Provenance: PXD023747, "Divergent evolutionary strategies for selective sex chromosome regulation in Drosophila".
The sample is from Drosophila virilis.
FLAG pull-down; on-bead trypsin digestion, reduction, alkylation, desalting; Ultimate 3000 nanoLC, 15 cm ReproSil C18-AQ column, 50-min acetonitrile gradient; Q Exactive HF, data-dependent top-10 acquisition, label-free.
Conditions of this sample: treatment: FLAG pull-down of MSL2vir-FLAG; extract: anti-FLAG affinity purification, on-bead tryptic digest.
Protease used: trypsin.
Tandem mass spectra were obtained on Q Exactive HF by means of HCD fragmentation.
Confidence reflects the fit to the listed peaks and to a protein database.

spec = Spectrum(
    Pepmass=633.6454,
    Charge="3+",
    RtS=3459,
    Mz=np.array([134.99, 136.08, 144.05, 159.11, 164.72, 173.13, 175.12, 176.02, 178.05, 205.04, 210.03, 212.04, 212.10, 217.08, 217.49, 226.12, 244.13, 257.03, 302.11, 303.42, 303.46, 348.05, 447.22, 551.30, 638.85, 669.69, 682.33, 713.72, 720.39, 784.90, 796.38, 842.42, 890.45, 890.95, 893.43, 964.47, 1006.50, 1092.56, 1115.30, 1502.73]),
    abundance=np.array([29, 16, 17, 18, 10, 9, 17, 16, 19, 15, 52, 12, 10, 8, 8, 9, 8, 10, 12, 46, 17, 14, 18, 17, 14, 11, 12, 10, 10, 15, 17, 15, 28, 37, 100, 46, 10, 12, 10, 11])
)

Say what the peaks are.
893.43 -> y7, 964.47 -> y8, 447.22 -> y7^2+, 551.30 -> y4, 796.38 -> y6, 175.12 -> y1, 136.08 -> imm Y, 1092.56 -> y9, 682.33 -> y5, 1006.50 -> b8, 226.12 -> b2-H2O, 244.13 -> b2

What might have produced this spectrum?
KDWYDVKAPNMFQTR
P(correct): 0.99
Not ruled out: none